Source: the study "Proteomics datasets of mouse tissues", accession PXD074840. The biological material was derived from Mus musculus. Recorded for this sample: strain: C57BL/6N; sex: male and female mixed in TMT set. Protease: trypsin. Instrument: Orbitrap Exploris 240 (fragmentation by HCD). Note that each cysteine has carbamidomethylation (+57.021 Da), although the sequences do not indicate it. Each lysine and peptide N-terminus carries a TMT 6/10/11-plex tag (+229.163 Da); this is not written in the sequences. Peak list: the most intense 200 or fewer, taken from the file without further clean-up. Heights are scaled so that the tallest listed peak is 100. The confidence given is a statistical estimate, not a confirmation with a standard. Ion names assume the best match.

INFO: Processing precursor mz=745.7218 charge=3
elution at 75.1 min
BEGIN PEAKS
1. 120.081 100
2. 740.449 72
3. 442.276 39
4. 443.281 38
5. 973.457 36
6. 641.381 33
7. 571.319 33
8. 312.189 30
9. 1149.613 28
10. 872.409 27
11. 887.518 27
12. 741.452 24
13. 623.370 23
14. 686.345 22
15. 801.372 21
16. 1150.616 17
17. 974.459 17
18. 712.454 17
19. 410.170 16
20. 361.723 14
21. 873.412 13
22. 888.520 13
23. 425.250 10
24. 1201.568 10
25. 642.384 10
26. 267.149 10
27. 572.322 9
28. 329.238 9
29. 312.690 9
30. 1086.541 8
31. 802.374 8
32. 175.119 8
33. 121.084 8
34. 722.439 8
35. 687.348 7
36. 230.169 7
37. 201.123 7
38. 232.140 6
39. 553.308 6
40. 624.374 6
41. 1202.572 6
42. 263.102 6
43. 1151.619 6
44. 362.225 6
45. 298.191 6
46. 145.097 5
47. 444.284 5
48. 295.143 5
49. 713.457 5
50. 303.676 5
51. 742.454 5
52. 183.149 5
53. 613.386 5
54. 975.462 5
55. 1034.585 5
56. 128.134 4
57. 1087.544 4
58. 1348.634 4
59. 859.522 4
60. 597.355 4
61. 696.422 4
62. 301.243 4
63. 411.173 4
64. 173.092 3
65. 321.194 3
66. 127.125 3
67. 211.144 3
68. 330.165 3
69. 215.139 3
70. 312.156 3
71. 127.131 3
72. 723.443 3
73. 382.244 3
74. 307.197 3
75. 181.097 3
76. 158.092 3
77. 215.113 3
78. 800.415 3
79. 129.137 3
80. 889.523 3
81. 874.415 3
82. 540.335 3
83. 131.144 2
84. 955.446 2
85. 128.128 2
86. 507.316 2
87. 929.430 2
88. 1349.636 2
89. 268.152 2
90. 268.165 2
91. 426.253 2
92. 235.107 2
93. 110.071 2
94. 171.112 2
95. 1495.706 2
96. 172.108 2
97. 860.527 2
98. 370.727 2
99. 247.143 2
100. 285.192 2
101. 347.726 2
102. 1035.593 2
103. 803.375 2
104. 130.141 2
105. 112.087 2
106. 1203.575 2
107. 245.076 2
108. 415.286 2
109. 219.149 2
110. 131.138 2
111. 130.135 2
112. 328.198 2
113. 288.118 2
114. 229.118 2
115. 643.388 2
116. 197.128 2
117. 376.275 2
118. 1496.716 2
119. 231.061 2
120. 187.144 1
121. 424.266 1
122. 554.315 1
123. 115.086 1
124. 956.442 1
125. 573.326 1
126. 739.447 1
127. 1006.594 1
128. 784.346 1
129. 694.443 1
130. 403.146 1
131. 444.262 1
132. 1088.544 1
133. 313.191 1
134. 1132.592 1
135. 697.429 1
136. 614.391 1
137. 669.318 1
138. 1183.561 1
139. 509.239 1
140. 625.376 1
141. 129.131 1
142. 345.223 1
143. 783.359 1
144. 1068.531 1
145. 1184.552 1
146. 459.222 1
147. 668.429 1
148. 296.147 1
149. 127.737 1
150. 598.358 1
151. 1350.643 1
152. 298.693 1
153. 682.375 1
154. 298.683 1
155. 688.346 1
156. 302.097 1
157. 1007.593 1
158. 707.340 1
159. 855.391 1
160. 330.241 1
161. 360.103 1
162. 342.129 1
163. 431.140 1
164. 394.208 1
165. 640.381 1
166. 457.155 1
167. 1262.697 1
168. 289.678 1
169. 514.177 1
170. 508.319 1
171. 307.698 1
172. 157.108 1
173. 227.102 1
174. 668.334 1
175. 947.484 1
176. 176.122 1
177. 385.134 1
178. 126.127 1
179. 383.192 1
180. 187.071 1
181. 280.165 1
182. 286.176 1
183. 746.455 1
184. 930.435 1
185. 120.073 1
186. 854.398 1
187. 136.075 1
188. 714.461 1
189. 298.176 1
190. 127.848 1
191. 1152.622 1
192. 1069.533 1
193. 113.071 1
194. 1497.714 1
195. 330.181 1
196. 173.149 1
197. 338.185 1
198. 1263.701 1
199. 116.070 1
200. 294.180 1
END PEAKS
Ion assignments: {"175.119": "y(1)+", "232.140": "y(2)+", "345.223": "y(3)+", "442.276": "y(4)+", "571.319": "y(5)+", "686.345": "y(6)+", "801.372": "y(7)+", "872.409": "y(8)+", "973.457": "y(9)+", "1086.541": "y(10)+", "1201.568": "y(11)+", "1348.634": "y(12)+", "1495.706": "y(13)+", "329.238": "b(1)+", "540.335": "b(3)+", "641.381": "b(4)+", "740.449": "b(5)+", "887.518": "b(6)+", "1034.585": "b(7)+", "1149.613": "b(8)+", "1262.697": "b(9)+", "157.108": "y(1)-H2O+", "158.092": "y(1)-NH3+", "215.113": "y(2)-NH3+", "328.198": "y(3)-NH3+", "424.266": "y(4)-H2O+", "425.250": "y(4)-NH3+", "553.308": "y(5)-H2O+", "668.334": "y(6)-H2O+", "669.318": "y(6)-NH3+", "783.359": "y(7)-H2O+", "784.346": "y(7)-NH3+", "854.398": "y(8)-H2O+", "855.391": "y(8)-NH3+", "955.446": "y(9)-H2O+", "1068.531": "y(10)-H2O+", "1183.561": "y(11)-H2O+", "623.370": "b(4)-H2O+", "722.439": "b(5)-H2O+", "1132.592": "b(8)-NH3+", "301.243": "a(1)+", "415.286": "a(2)+", "613.386": "a(4)+", "712.454": "a(5)+", "859.522": "a(6)+", "1006.594": "a(7)+", "145.097": "internal-TA-CO", "171.112": "internal-LG", "173.092": "internal-TA", "183.149": "internal-PL-CO", "187.071": "internal-AD", "187.144": "internal-IT-CO", "197.128": "internal-IT-H2O", "201.123": "internal-TV", "211.144": "internal-PL", "215.139": "internal-IT", "219.149": "internal-VF-CO", "227.102": "internal-EP", "229.118": "internal-DI", "231.061": "internal-DD", "235.107": "internal-FD-CO", "245.076": "internal-DE", "247.143": "internal-VF", "263.102": "internal-FD", "267.149": "internal-FF-CO", "268.165": "internal-PLG", "280.165": "internal-PTV-H2O", "286.176": "internal-ITA", "288.118": "internal-TAD", "295.143": "internal-FF", "298.176": "internal-PTV", "302.097": "internal-ADD", "312.156": "internal-DIT-H2O", "330.165": "internal-DIT", "342.129": "internal-DEP", "360.103": "internal-DDE", "403.146": "internal-TADD", "410.170": "internal-FFD", "431.140": "internal-ADDE", "457.155": "internal-DDEP", "509.239": "internal-VFFD", "707.340": "internal-PTVFFD", "112.087": "imm(R-NH3)", "120.081": "imm(F)", "230.169": "whole tag", "126.127": "reporter ion", "127.125": "reporter ion", "127.131": "reporter ion", "128.128": "reporter ion", "128.134": "reporter ion", "129.131": "reporter ion", "129.137": "reporter ion", "130.135": "reporter ion", "130.141": "reporter ion", "131.138": "reporter ion", "131.144": "reporter ion", "121.084": "imm(F) isotope", "176.122": "y(1)+ isotope", "268.152": "internal-FF-CO isotope", "296.147": "internal-FF isotope", "330.241": "b(1)+ isotope", "411.173": "internal-FFD isotope", "426.253": "y(4)-NH3+ isotope", "554.315": "y(5)-H2O+ isotope", "572.322": "y(5)+ isotope", "573.326": "y(5)+ 2nd isotope", "614.391": "a(4)+ isotope", "624.374": "b(4)-H2O+ isotope", "625.376": "b(4)-H2O+ 2nd isotope", "642.384": "b(4)+ isotope", "643.388": "b(4)+ 2nd isotope", "687.348": "y(6)+ isotope", "688.346": "y(6)+ 2nd isotope", "713.457": "a(5)+ isotope", "714.461": "a(5)+ 2nd isotope", "723.443": "b(5)-H2O+ isotope", "741.452": "b(5)+ isotope", "742.454": "b(5)+ 2nd isotope", "802.374": "y(7)+ isotope", "803.375": "y(7)+ 2nd isotope", "860.527": "a(6)+ isotope", "873.412": "y(8)+ isotope", "874.415": "y(8)+ 2nd isotope", "888.520": "b(6)+ isotope", "889.523": "b(6)+ 2nd isotope", "956.442": "y(9)-H2O+ isotope", "974.459": "y(9)+ isotope", "975.462": "y(9)+ 2nd isotope", "1007.593": "a(7)+ isotope", "1035.593": "b(7)+ isotope", "1069.533": "y(10)-H2O+ isotope", "1087.544": "y(10)+ isotope", "1088.544": "y(10)+ 2nd isotope", "1150.616": "b(8)+ isotope", "1151.619": "b(8)+ 2nd isotope", "1152.622": "b(8)+ 3rd isotope", "1202.572": "y(11)+ isotope", "1203.575": "y(11)+ 2nd isotope", "1263.701": "b(9)+ isotope", "1349.636": "y(12)+ isotope", "1350.643": "y(12)+ 2nd isotope", "1496.716": "y(13)+ isotope", "1497.714": "y(13)+ 2nd isotope"}
Best candidate: VNPTVFFDITADDEPLGR (confidence 99%)
Chemical formula: C98[13C]4H156N23[15N]O32; Mass error: +0.6 ppm; Intensity explained: 84%; From protein: Peptidyl-prolyl cis-trans isomerase A (Ppia, P17742); Protein positions: 2-19; Taxon: Mus musculus; Observed mass: 2234.144 Da; Stretches of unproven order: N2-P3